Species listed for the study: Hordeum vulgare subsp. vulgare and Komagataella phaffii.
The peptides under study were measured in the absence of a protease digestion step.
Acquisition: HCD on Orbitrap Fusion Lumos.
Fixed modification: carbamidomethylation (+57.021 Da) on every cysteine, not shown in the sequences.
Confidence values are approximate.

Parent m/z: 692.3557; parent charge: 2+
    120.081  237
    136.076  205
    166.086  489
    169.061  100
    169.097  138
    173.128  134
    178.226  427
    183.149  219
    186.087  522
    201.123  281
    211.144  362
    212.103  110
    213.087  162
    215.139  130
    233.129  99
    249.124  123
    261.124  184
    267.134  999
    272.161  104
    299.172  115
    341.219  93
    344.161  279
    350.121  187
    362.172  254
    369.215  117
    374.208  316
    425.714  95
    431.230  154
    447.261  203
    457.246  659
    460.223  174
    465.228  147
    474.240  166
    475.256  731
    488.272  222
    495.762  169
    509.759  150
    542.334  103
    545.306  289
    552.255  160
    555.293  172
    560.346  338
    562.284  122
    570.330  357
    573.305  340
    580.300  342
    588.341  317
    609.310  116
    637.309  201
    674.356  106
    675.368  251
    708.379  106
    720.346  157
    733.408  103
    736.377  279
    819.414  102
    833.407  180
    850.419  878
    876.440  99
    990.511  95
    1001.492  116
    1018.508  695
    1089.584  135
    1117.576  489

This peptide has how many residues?
A total of 14 residues.

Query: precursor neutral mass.
1382.697 Da, which is the difference m/z − 1.00728 multiplied by 2.

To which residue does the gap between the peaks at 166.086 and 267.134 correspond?
Gap 101.048: threonine (T), residue mass 101.048.

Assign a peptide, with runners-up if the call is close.
ANISGGHVNPAVTF - 0.99

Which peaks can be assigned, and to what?
166.086,y1
267.134,y2
186.087,b2
299.172,b3
637.309,b7
736.377,b8
850.419,b9
425.714,b9++
474.240,b10++
1018.508,b11
509.759,b11++
1117.576,b12
249.124,y2-H2O
169.061,b2-NH3
465.228,b10-H2O++
1001.492,b11-NH3
609.310,a7
708.379,a8
990.511,a11
1089.584,a12
272.161,internal AVT
369.215,internal PAVT
120.081,imm F

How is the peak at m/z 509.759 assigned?
mz=509.759; ion=b11++; description=the first 11 residues (ANISGGHVNPA), charge 2+

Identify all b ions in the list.
b2, b3, b7, b8, b9, b10, b11 and b12.